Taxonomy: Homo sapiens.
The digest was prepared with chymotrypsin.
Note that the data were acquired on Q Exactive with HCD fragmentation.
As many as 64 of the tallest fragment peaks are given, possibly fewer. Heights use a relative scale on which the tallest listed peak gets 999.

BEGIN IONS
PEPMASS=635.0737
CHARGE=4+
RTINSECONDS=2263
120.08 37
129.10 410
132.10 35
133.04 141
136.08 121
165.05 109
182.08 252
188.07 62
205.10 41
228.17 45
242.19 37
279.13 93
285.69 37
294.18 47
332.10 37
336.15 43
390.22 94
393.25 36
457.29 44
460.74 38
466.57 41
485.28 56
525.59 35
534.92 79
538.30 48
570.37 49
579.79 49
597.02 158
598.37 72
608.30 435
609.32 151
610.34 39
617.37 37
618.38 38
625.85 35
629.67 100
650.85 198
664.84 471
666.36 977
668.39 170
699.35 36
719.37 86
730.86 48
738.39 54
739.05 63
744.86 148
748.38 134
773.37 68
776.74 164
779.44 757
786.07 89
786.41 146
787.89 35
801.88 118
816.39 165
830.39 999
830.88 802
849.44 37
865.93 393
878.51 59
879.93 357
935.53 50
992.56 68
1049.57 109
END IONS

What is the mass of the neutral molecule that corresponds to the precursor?
2536.266 Da, i.e. (m/z − 1.00728) × 4.

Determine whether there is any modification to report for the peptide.
Yes. Present: carbamidomethylation on C15.

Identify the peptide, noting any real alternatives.
TFRGRPAGGNGSGLC(+57.02)GGGVLGARSIY
Conf.: confident, 99%

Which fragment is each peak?
830.39 → b18(2+)
666.36 → y6
779.44 → y7
664.84 → b14(2+)
608.30 → b13(2+)
879.93 → b19(2+)
182.08 → y1
744.86 → b15(2+)
786.41 → b25(3+) iso1
133.04 → immonium C(cam)
748.38 → b24(3+)
136.08 → immonium Y
801.88 → b17(2+)
1049.57 → y11
390.22 → y7(2+)
786.07 → b25(3+)
719.37 → b23(3+)
534.92 → b17(3+)
773.37 → b16(2+)
992.56 → y10
878.51 → y8
935.53 → y9
579.79 → b12(2+)
538.30 → y4
120.08 → immonium F
332.10 → internal-C(+57.02)GGG

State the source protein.
Protein PRRC2B (PRRC2B, Q5JSZ5), residues 1075 to 1100.

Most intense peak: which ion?
The ion b18(2+) accounts for m/z 830.39: the first 18 residues (TFRGRPAGGNGSGLCGGG), charge 2+.